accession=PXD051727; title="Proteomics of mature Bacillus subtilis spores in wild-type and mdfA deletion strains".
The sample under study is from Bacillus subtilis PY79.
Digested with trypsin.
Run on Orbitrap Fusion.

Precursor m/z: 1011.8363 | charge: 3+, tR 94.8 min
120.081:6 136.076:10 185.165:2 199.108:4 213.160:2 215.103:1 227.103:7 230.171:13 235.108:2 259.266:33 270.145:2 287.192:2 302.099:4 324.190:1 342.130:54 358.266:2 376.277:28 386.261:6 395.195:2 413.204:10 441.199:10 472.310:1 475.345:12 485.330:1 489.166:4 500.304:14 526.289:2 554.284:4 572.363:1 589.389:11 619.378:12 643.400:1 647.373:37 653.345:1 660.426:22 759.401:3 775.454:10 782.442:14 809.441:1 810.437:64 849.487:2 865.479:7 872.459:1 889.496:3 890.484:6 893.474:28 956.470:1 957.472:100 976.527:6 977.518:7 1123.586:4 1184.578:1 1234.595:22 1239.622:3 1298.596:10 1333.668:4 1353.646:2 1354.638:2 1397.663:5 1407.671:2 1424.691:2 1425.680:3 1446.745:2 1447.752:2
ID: [+229.1629]-GVNFYM[+15.9949]PEDVLVADDFSNDANVK[+229.1629]
Confidence: very high
PTMs: a TMT 6/10/11-plex tag on the N-terminus, oxidation on M6 and a TMT 6/10/11-plex tag on K23
Chemical formula: C129[13C]8H207N29[15N]2O44S
Theoretical neutral mass: 3032.4843 Da
Share of listed intensity explained: 86%
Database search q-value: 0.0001
Protein match: Phosphoglycerate kinase (pgk, P40924)
Measured neutral mass: 3032.487 Da
Order taken from the database: P7-D9, L11-V12, D14-F16
Assigned peaks: 120.081 (F immonium), 136.076 (Y immonium), 185.165 (int VL-CO), 199.108 (int PE-CO), 213.160 (int VL), 215.103 (int DV), 227.103 (int PE), 230.171 (cleaved tag), 235.108 (int FS), 287.192 (b1), 302.099 (int ADD), 342.130 (int PED), 358.266 (a2), 376.277 (y1), 386.261 (b2), 441.199 (int PEDV), 472.310 (a3), 475.345 (y2), 489.166 (int M[+15.9949]PED), 500.304 (b3), 554.284 (int PEDVL), 572.363 (y3-NH3), 589.389 (y3), 619.378 (a4), 643.400 (y4-NH3), 647.373 (b4), 660.426 (y4), 775.454 (y5), 782.442 (a5), 810.437 (b5), 889.496 (y6), 893.474 (b6-CH4SO), 957.472 (b6), 976.527 (y7), 1234.595 (b9-CH4SO), 1298.596 (b9), 1333.668 (b10-CH4SO), 1353.646 (y10), 1354.638 (y10 isotope), 1397.663 (b10), 1407.671 (y11-NH3), 1424.691 (y11), 1446.745 (b11-CH4SO), 1447.752 (b11-CH4SO isotope)